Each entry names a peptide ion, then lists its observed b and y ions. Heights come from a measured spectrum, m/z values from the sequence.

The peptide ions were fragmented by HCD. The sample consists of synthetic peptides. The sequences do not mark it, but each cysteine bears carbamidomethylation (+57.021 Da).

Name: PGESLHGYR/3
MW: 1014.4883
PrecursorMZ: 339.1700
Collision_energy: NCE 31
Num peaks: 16
155.081 80 b2+
175.119 270 y1+
266.635 699 y4++
284.124 110 b3+
311.153 10 b6++
323.177 90 y5++
338.182 130 y2+
366.693 170 y6++
371.156 130 b4+
395.204 999 y3+
431.214 40 y7++
459.725 210 y8++
484.240 20 b5+
532.263 709 y4+
645.347 120 y5+
732.379 280 y6+

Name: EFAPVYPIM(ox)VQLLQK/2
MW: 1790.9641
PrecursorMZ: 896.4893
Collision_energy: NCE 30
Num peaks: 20
147.113 70 y1+
275.171 80 y2+
277.118 210 b2+
348.155 90 b3+
388.255 80 y3+
501.340 30 y4+
543.323 240 y9++
544.277 80 b5+
624.855 350 y10++
629.398 60 y5+
707.340 80 b6+
722.915 300 y12++
728.466 70 y6+
758.434 70 y13++
875.502 90 y7+
988.586 40 y8+
1085.639 999 y9+
1248.702 310 y10+
1347.771 60 y11+
1444.823 120 y12+

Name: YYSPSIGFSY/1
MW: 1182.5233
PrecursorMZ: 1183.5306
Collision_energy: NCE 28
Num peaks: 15
269.113 50 y2+
327.134 60 b2+
414.166 130 b3+
416.182 30 y3+
473.203 30 y4+
511.219 20 b4+
586.287 140 y5+
598.251 70 b5+
673.319 30 y6+
711.335 130 b6+
768.356 70 b7+
770.372 999 y7+
857.404 300 y8+
915.425 110 b8+
1002.457 50 b9+

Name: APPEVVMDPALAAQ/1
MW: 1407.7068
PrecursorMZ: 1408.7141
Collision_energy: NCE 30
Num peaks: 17
147.076 200 y1+
169.097 420 b2+
266.150 70 b3+
289.151 80 y3+
402.235 180 y4+
494.261 829 b5+
570.325 829 y6+
593.329 969 b6+
724.370 529 b7+
816.392 80 y8+
839.397 999 b8+
1007.487 300 b10+
1120.571 310 b11+
1191.608 230 b12+
1240.624 90 y12+
1262.645 120 b13+
1337.677 150 y13+

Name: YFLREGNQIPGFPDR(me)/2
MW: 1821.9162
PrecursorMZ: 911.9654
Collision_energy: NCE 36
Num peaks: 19
189.135 999 y1+
311.139 270 b2+
401.214 200 y3+
504.749 30 b8++
548.283 50 y4+
580.324 90 b4+
605.304 30 y5+
700.357 50 y12++
702.357 769 y6+
756.900 40 y13++
815.441 40 y7+
880.431 110 b7+
1008.490 240 b8+
1114.564 160 y10+
1121.574 320 b9+
1243.607 180 y11+
1275.648 40 b11+
1422.716 110 b12+
1634.796 300 b14+

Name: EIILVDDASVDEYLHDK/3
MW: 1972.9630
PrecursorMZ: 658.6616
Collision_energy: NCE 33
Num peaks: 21
147.113 90 y1+
243.134 709 b2+
262.140 260 y2+
356.218 190 b3+
399.199 589 y3+
512.283 270 y4+
553.262 50 y9++
588.780 130 y10++
646.294 120 y11++
675.346 310 y5+
703.807 240 y12++
753.341 250 y13++
804.389 320 y6+
809.883 90 y14++
919.416 999 y7+
1018.484 390 y8+
1105.516 629 y9+
1176.553 250 y10+
1291.580 170 y11+
1406.607 380 y12+
1505.675 110 y13+

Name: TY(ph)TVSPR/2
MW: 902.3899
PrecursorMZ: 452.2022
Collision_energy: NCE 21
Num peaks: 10
175.119 40 y1+
272.172 220 y2+
345.085 719 b2+
359.204 420 y3+
446.132 220 b3+
458.272 180 y4+
545.201 120 b4+
559.320 999 y5+
632.233 50 b5+
802.349 170 y6+

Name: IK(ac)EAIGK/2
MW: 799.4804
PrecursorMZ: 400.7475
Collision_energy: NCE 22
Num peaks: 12
147.113 80 y1+
204.134 290 y2+
284.197 440 b2+
317.218 80 y3+
344.205 130 y6++
388.255 140 y4+
413.239 110 b3+
484.277 210 b4+
517.298 999 y5+
597.361 70 b5+
654.382 30 b6+
687.404 859 y6+

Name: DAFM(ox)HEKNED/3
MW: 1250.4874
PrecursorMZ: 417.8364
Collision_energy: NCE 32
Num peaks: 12
134.045 820 y1+
187.071 606 b2+
334.140 36 b3+
377.130 71 y3+
386.167 999 y6++
459.685 571 y7++
505.225 357 y4+
533.219 785 y8++
568.737 71 y9++
634.268 357 y5+
771.327 785 y6+
918.362 71 y7+

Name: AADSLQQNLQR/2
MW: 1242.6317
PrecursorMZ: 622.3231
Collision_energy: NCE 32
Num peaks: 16
143.081 230 b2+
175.119 200 y1+
258.108 180 b3+
303.178 210 y2+
345.140 160 b4+
393.714 10 y6++
416.262 120 y3+
450.257 20 y7++
458.225 50 b5+
530.305 290 y4+
586.283 30 b6+
658.363 569 y5+
786.422 999 y6+
899.506 280 y7+
986.538 250 y8+
1101.565 250 y9+